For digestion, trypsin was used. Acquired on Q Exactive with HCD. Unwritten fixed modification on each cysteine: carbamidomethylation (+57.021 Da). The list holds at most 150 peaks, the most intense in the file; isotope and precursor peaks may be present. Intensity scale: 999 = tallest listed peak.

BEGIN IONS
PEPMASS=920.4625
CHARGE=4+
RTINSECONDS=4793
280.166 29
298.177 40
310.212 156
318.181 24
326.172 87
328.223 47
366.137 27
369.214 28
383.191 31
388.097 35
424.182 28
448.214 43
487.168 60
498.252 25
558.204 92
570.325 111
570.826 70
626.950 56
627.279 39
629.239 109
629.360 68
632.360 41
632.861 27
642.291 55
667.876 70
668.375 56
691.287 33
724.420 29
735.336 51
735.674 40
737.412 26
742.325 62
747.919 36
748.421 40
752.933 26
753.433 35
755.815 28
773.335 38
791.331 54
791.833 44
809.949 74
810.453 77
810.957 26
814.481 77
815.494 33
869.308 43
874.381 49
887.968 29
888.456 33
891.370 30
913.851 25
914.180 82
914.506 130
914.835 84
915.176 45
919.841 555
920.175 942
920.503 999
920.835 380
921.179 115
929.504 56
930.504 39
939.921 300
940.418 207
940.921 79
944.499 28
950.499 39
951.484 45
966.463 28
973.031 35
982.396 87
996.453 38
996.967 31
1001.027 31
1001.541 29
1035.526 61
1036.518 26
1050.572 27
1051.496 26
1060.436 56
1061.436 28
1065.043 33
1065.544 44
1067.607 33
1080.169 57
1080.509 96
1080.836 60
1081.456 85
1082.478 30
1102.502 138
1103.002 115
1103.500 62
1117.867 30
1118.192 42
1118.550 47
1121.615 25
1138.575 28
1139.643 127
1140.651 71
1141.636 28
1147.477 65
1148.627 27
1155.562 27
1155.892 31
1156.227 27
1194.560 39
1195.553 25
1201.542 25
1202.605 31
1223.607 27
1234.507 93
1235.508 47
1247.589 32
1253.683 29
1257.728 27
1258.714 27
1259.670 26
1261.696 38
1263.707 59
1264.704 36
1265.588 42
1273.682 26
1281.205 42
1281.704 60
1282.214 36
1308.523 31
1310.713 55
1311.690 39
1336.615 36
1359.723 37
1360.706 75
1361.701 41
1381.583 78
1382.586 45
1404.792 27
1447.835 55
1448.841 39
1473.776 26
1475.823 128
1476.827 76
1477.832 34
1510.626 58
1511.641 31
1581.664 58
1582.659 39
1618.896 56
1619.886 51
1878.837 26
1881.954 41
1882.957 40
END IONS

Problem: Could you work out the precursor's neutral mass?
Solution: Evaluating 4 × (m/z − 1.00728) gives 3677.821 Da.

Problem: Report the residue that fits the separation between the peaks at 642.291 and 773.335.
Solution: The spacing comes out at 131.044. That corresponds to methionine (M), residue mass 131.040.

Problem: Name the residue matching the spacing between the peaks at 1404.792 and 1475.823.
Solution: Gap: 71.031 | Match: alanine (A) | Residue mass: 71.037

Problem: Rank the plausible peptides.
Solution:
* LTLLSTIRPDFFAPDLPSIAEFSSGETMGHSADR (confidence 0.99)

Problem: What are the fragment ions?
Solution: internal LPS-H2O at 280.17, internal LPS at 298.18, b3-H2O at 310.21, internal PDL at 326.17, b3 at 328.22, internal PSIA at 369.21, y4 at 448.21, internal PSIAE at 498.25, y18(3+) at 626.95, y18(3+)+i at 627.28, b11(2+) at 629.36, y6 at 642.29, y13(2+) at 691.29, y21(3+) at 735.34, y21(3+)+i at 735.67, y14(2+) at 755.82, y7 at 773.34, y15(2+) at 791.33, y15(2+)+i at 791.83, y8 at 874.38, y18(2+) at 939.92, y18(2+)+i at 940.42, y18(2+)+2i at 940.92, y19(2+) at 996.45, y10 at 1060.44, y10+i at 1061.44, y30(3+) at 1080.17, y30(3+)+i at 1080.51, y30(3+)+2i at 1080.84, y21(2+) at 1102.50, y21(2+)+i at 1103.00, y21(2+)+2i at 1103.50, y31(3+) at 1117.87, y31(3+)+i at 1118.19, y11 at 1147.48, y32(3+) at 1155.56, y32(3+)+i at 1155.89, y32(3+)+2i at 1156.23, y12 at 1234.51, y12+i at 1235.51, b11 at 1257.73, y13 at 1381.58, y13+i at 1382.59, b12 at 1404.79, a13 at 1447.84, a13+i at 1448.84, b13 at 1475.82, b13+i at 1476.83, b13+2i at 1477.83, y14 at 1510.63, y14+i at 1511.64, y15 at 1581.66, y15+i at 1582.66, y18 at 1878.84

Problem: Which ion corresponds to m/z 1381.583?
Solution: m/z 1381.583 is due to y13, that is, the last 13 residues (FSSGETMGHSADR), charge 1+.

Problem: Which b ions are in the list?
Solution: b3, b11, b12 and b13.